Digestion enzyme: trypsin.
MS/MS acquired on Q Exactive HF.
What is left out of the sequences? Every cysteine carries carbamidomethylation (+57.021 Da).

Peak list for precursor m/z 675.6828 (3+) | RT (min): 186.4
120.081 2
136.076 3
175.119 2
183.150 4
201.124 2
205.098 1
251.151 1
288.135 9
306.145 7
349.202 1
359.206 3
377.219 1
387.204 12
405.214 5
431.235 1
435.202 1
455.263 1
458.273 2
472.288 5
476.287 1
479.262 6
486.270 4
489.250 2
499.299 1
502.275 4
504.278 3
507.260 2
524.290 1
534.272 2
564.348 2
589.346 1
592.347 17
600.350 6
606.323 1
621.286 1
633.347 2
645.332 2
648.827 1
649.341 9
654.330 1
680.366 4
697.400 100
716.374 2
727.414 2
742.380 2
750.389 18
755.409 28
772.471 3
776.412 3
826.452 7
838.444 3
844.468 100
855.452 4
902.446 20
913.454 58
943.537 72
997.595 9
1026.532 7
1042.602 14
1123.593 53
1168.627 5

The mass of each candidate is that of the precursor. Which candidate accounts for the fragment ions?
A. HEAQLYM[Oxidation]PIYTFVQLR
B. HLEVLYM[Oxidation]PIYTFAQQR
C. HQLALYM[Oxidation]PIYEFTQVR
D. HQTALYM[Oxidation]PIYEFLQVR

Selected: B, HLEVLYM[Oxidation]PIYTFAQQR.

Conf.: 99%
Peak identities:
- 913.45: y7
- 1123.59: y9
- 755.41: b6
- 902.45: b7
- 750.39: y6
- 592.35: b5
- 649.34: y5
- 1026.53: y8
- 479.26: b4
- 502.28: y4
- 136.08: Y immonium
- 838.44: b7-CH4SO
- 120.08: F immonium
- 727.41: a6
- 175.12: y1
- 564.35: a5
- 431.24: y3
- 251.15: b2
Likely interfering peptide: GFTVVFPGAPLSR, 2+, precursor 674.38. Ions: b2 205.10, b3 306.15, b4 405.21, y4 472.29, y6 600.35, y7 697.40, y8 844.47, y9 943.54, y10 1042.60